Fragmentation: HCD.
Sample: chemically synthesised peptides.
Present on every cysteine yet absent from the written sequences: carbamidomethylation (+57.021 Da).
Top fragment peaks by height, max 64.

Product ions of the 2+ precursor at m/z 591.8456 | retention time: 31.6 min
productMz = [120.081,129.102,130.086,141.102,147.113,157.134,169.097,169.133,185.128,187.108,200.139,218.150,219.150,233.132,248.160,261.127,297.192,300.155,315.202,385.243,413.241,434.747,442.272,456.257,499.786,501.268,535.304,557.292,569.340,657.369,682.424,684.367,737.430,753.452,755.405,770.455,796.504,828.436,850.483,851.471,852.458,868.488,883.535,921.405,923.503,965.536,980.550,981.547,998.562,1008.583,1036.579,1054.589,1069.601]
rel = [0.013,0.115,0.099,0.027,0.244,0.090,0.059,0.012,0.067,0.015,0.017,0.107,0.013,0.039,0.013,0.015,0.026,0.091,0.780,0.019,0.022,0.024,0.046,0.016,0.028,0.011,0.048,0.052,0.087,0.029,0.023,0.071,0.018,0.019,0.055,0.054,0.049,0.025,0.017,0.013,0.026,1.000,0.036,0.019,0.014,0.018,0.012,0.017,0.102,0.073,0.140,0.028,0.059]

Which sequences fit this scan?
LADLLRADPAK
Posterior probability: 99%

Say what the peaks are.
868.488	b8+
315.202	y3+
147.113	y1+
1036.579	b10+
129.102	y1-H2O+
218.150	y2+
998.562	y9+
130.086	y1-NH3+
300.155	b3+
157.134	a2+
1008.583	a10+
185.128	b2+
169.097	PA internal
1069.601	y10+
770.455	y7+
535.304	y10++
442.272	y8++
883.535	y8+
657.369	y6+
499.786	y9++
141.102	PA-CO internal
297.192	y3-H2O+
434.747	b8++
682.424	b6+
413.241	b4+
385.243	a4+
965.536	b9+
200.139	y2-H2O+
850.483	b8-H2O+
456.257	LRAD internal
980.550	y9-H2O+
501.268	y5+

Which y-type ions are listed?
y1, y2, y3, y5, y6, y7, y8, y9 and y10.

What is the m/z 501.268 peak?
m/z 501.268 represents y5+, namely the last 5 residues (ADPAK), charge 1+.

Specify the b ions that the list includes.
b2, b3, b4, b6, b8, b9 and b10.

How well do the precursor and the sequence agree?
Computed m/z 591.8457, giving -0.1 ppm error.